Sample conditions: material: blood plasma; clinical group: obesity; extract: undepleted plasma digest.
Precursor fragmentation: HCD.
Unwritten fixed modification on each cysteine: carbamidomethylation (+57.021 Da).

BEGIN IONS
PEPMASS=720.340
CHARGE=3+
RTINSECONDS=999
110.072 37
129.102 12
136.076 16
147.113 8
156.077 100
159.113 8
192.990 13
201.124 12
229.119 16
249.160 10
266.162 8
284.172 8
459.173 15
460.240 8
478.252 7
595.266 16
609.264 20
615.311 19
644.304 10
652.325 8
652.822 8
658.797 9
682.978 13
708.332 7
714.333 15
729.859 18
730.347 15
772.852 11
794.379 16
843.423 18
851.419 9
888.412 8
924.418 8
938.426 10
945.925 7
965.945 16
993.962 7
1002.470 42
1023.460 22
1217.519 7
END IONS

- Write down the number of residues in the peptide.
  The peptide is 19 residues long.

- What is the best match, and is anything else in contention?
  LDDDLEHQGGHVLDHGHKH
Assignment confidence: 99%
Next best: none in contention

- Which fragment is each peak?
  imm H: 110.072
y1: 156.077
a2: 201.124
b2: 229.119
y2-H2O: 266.162
y2: 284.172
b4: 459.173
y4-H2O: 460.240
y4: 478.252
b11^2: 609.264
y5: 615.311
y17^3: 644.304
y12-H2O^2: 652.325
y12-NH3^2: 652.822
b12^2: 658.797
prec-H2O^3: 714.333
y13^2: 729.859
b14^2: 772.852
y14^2: 794.379
y7: 843.423
b17^2: 938.426
y17^2: 965.945
b18-NH3^2: 993.962
b18^2: 1002.470
y18^2: 1023.460
b11: 1217.519